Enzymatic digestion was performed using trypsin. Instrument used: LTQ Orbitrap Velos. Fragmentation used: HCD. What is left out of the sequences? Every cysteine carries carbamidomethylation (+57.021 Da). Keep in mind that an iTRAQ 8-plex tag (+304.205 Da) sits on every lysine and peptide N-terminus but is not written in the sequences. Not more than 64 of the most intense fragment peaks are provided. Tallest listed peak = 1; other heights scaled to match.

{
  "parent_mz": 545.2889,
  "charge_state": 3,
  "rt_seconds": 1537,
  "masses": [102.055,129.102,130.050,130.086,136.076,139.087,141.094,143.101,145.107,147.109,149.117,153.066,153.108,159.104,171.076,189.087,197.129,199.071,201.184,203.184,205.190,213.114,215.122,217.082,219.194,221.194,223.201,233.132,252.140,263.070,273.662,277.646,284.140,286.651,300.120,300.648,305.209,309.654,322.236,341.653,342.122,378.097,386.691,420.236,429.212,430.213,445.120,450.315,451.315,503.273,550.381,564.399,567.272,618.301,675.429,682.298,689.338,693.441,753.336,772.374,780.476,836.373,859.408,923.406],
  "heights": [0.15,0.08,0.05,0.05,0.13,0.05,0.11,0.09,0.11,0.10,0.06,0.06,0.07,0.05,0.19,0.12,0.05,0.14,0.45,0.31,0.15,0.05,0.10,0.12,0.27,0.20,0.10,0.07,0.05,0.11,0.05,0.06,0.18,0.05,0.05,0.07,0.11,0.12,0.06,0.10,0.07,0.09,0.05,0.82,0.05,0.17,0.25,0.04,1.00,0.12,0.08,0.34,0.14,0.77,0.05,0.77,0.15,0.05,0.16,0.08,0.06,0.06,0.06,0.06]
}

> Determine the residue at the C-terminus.
That is lysine (K).

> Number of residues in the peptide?
Residue count: 9.

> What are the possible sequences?
DM(ox)DATSELK [99%]

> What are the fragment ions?
y1 451.315 | b1 420.236 | b3-CH4SO 618.301 | b3 682.298 | y2 564.399 | b4 753.336 | b4-CH4SO 689.338 | immonium E 102.055 | b2 567.272 | b2-CH4SO 503.273 | tag ion 305.209 | b5-H2O 836.373 | y4 780.476 | b6-H2O 923.406 | y3-H2O 675.429 | y3 693.441

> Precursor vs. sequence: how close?
theoretical_mz=545.2903; error=-2.5 ppm.

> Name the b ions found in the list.
b1, b2, b3 and b4.

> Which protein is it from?
ER membrane protein complex subunit 5 (Mmgt1, B5DF51, Rattus norvegicus), residues 69 to 77.

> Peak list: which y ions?
y1, y2, y3 and y4.